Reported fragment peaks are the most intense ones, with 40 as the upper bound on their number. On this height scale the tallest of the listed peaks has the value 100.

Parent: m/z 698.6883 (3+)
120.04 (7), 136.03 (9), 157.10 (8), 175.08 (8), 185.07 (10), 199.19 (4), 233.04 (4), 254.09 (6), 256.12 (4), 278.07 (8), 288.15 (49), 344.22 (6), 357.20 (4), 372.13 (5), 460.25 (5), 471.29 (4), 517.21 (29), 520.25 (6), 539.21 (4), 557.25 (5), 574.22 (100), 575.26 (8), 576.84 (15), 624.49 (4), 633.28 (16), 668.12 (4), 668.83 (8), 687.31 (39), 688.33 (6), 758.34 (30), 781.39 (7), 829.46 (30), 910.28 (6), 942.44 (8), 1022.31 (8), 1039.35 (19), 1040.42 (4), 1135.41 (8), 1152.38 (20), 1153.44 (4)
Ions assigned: 175.08 is y1+ +R; 288.15 is y2+ +I; 460.25 is y4+ +GD; 517.21 is y5+ +G; 574.22 is y6+ +G; 687.31 is y7+ +I; 344.22 is y7++; 758.34 is y8+ +A; 829.46 is y9+ +A; 942.44 is y10+ +L; 278.07 is b2+ +YN; 539.21 is b4+ +FN; 668.12 is b5+ +E; 781.39 is b6+ +L; 910.28 is b7+ +E; 1039.35 is b8+ +E; 1152.38 is b9+ +L; 576.84 is b9++; 633.28 is b10++ +L; 668.83 is b11++ +A; 157.10 is y1-H2O+; 557.25 is y6-NH3+; 1022.31 is b8-NH3+; 1135.41 is b9-NH3+; 120.04 is immonium F; 136.03 is immonium Y; 575.26 is y6+ 13C; 688.33 is y7+ 13C; 1040.42 is b8+ 13C; 1153.44 is b9+ 13C
Possible peptides:
* YNFNELEELLAAIGGGDIR	99%
Molecular formula: C93H144N24O31
Theoretical neutral mass: 2093.0429 Da
Precursor mass error: +0.1 ppm
Explained intensity: 90%
Bonds covered: 15 of 18
Observed mass: 2093.043 Da

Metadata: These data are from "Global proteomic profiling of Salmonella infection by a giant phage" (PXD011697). The biological material was derived from Salmonella phage SPN3US. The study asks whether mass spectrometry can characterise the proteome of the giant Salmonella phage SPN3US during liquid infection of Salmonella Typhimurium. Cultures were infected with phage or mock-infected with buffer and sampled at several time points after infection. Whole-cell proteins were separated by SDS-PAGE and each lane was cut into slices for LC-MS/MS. Sample details: material: cells; medium: M9CA medium with glucose. Protease: trypsin. The experiment used Orbitrap Fusion Lumos as its mass spectrometer. Expect fragment mass errors of up to 0.5 m/z.